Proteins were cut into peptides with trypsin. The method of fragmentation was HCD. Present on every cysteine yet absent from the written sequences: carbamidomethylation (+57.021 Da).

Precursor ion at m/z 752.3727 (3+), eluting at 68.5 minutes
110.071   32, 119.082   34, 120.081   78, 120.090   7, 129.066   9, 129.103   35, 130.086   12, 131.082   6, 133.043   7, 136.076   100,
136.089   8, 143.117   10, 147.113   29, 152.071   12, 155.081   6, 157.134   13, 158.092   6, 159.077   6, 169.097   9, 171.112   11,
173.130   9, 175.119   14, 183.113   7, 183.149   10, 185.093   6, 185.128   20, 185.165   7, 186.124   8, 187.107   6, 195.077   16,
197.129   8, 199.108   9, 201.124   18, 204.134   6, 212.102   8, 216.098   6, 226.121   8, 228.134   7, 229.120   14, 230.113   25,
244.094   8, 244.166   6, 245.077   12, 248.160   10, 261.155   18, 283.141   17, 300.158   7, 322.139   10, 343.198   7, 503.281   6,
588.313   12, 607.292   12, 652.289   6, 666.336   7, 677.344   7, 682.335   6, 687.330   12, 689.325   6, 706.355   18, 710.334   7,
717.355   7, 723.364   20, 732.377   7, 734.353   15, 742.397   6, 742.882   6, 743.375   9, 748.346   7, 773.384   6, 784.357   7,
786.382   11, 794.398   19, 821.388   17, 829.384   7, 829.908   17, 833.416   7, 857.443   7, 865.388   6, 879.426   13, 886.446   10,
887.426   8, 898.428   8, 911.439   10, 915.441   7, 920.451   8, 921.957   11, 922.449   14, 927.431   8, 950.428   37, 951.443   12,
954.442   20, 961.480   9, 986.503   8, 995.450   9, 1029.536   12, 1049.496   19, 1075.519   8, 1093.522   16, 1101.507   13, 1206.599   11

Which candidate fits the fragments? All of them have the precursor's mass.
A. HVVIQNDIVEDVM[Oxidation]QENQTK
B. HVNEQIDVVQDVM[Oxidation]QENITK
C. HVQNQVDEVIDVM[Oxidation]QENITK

C, namely HVQNQVDEVIDVM[Oxidation]QENITK. The counts of b and y ions that match are 2 for A, 5 for B and 11 for C.

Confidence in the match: 99%
Interpreted peaks: 110.07 imm H, 129.10 y1-H2O, 130.09 y1-NH3, 147.11 y1, 248.16 y2, 607.29 b5, 689.33 b6-NH3, 706.36 b6, 732.38 y6, 821.39 b7, 879.43 y7, 950.43 b8, 1049.50 b9, 1075.52 y9-H2O, 1093.52 y9, 1206.60 y10